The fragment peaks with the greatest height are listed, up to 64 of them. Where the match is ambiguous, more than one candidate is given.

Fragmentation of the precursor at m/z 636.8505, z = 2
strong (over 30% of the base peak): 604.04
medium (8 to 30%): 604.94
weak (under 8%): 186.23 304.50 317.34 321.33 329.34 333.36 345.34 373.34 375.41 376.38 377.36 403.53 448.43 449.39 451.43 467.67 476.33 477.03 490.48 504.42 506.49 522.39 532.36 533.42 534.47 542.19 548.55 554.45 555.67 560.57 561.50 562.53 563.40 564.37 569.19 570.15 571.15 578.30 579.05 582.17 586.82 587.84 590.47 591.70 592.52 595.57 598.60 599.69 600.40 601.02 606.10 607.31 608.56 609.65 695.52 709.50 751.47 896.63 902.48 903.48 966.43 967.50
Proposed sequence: [Acetyl]-M[Oxidation]MGLIFAK[iTRAQ8plex]
ID confidence: 0.75
Other possibilities: [Acetyl]-MM[Oxidation]GLIFAK[iTRAQ8plex], probability 0.10; something else, probability 0.15
The site of the modification is ambiguous.
From protein: ADP-ribosylation factor like GTPase 5B (Arl5b, G3V9B1)
Location: 1-8
Measured neutral mass: 1271.686 Da
Peak assignments for the first candidate:
604.04,b5
604.94,b5 isotope
451.43,y1
522.39,y2
751.47,b6

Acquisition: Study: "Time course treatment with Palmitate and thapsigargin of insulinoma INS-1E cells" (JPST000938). Organism of origin: Rattus rattus. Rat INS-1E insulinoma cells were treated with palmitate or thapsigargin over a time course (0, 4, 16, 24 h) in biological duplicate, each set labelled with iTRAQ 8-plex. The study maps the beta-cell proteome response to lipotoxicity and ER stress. Experimental condition: material: INS-1E insulinoma cells; strain: INS-1E. Enzymatic digestion was performed using trypsin. Which instrument and fragmentation? LTQ Orbitrap Velos and CID. Fragment masses are of low resolution, good to about 0.5 m/z.